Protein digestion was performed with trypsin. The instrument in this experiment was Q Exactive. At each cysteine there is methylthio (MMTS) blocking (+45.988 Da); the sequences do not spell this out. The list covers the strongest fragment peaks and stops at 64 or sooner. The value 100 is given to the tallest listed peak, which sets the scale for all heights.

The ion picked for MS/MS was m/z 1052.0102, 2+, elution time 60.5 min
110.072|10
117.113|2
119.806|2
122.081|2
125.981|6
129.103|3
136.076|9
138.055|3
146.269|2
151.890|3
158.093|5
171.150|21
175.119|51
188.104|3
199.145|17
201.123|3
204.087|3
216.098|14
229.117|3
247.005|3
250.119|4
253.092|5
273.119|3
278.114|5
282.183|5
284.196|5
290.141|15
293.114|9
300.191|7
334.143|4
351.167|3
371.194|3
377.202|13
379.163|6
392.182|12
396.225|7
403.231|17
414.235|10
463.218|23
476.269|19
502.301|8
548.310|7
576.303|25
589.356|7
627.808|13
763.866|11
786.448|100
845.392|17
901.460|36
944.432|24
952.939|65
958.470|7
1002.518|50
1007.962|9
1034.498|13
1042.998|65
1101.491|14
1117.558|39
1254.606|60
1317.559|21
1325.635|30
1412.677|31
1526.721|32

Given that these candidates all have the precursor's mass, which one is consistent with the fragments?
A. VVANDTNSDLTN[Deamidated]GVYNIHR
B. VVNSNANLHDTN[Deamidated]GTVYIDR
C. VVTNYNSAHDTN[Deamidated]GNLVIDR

The answer is C, VVTNYNSAHDTN[Deamidated]GNLVIDR.

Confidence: 0.99
Marked peaks:
ion	m/z
Imm-H	110.072
Imm-Y	136.076
y1-NH3	158.093
a2	171.150
y1	175.119
internal TN-CO	188.104
b2	199.145
internal VT	201.123
internal TN	216.098
internal ID	229.117
internal NY-CO	250.119
internal HD	253.092
y2-NH3	273.119
internal NY	278.114
b3-H2O	282.183
y2	290.141
b3	300.191
internal TNY	379.163
b4-H2O	396.225
y3	403.231
b4	414.235
y4	502.301
y11²⁺	627.808
y14²⁺	763.866
y7	786.448
y15²⁺	845.392
y8	901.460
y17-NH3²⁺	944.432
y17²⁺	952.939
y9	1002.518
parent-H2O²⁺	1042.998
b10	1101.491
y10	1117.558
y11	1254.606
b12	1317.559
y12	1325.635
y13	1412.677
y14	1526.721